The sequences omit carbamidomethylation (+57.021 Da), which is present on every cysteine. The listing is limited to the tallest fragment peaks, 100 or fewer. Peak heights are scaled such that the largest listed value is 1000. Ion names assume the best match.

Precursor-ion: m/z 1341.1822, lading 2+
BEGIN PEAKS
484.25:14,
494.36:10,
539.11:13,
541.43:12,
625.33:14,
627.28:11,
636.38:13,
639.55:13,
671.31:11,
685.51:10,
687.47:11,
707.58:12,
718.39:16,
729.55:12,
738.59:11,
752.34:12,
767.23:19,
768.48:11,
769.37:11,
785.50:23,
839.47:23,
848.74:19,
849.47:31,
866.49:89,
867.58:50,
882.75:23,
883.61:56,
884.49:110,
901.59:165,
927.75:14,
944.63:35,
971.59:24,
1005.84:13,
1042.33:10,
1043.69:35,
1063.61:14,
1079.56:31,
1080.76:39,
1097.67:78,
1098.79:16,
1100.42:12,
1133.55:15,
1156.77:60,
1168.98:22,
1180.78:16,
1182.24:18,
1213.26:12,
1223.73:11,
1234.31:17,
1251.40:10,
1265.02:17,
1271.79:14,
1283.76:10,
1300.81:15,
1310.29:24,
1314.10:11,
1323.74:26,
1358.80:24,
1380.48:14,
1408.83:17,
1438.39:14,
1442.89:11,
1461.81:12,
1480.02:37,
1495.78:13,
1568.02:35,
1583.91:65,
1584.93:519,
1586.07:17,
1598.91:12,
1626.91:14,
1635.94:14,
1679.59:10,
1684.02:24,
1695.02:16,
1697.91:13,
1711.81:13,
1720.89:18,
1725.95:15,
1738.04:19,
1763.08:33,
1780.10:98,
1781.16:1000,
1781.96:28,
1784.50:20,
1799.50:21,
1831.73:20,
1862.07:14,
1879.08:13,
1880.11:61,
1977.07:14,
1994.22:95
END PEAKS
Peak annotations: y8 at 944.63, y9 at 1043.69, y10 at 1156.77, y12 at 1358.80, y14 at 1584.93, y15 at 1684.02, y16 at 1781.16, y17 at 1880.11, y18 at 1994.22, y21 2+ at 1168.98, b8 at 901.59, b10 at 1097.67, b12 at 1323.74, y14-NH3 at 1568.02, y16-H2O at 1763.08, b7-NH3 at 785.50, b8-H2O at 883.61, b8-NH3 at 884.49, b10-H2O at 1079.56, b10-NH3 at 1080.76, b10 M+1 at 1098.79, y14 M+1 at 1586.07
Leading candidate: TLMNDLNVPVPESDIVNTVEQAFK(+8), confident
Elemental formula: C111[13C]6H189N27[15N]2O40S | Explained intensity: 66% | Protein: Carbamoyl phosphate synthase large chain (carB, A6QGA4) | Protein positions: 134-157 | Precursor neutral mass: 2680.350 Da

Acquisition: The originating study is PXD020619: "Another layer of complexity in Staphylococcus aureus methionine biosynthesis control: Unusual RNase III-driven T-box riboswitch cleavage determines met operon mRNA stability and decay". The sample was prepared from Staphylococcus aureus subsp. aureus str. Newman. The sample: strain: Newman; material: cells; medium: chemically defined medium without methionine; treatment: methionine addition after methionine deprivation; dose: 10 mM methionine. Digestion enzyme: trypsin. The fragment scans are low resolution (about ±0.5 m/z).